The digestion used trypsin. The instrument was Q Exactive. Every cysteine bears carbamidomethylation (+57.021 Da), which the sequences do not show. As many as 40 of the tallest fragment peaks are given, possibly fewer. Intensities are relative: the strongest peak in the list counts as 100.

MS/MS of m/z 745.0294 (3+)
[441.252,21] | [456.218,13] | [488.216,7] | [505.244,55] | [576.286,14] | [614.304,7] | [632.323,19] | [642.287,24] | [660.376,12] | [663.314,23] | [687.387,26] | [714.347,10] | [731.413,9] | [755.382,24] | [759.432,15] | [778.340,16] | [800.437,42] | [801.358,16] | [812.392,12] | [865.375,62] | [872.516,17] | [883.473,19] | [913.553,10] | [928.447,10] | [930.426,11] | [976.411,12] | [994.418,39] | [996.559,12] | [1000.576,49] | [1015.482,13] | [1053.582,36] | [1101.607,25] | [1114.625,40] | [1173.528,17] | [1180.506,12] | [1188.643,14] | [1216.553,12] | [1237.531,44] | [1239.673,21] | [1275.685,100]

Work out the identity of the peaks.
441.252: y4-CH4SO, 488.216: y4-NH3, 505.244: y4, 576.286: y5, 663.314: y6, 714.347: y7-CH4SO, 755.382: internal-PTQEWI, 778.340: y7, 865.375: y8, 883.473: b7, 930.426: y9-CH4SO, 976.411: y9-H2O, 994.418: y9, 996.559: b8, 1053.582: b9, 1173.528: y11-CH4SO, 1180.506: y10, 1237.531: y11, 1239.673: b10

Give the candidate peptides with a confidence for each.
LKPTQEWIGWESDSAPM[Oxidation]NK
Reliability: almost certain, 99%

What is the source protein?
NF-kappa-B inhibitor-like protein (MWD9.13, F4K9U7), residues 125 to 143 (shared; other genes: 3).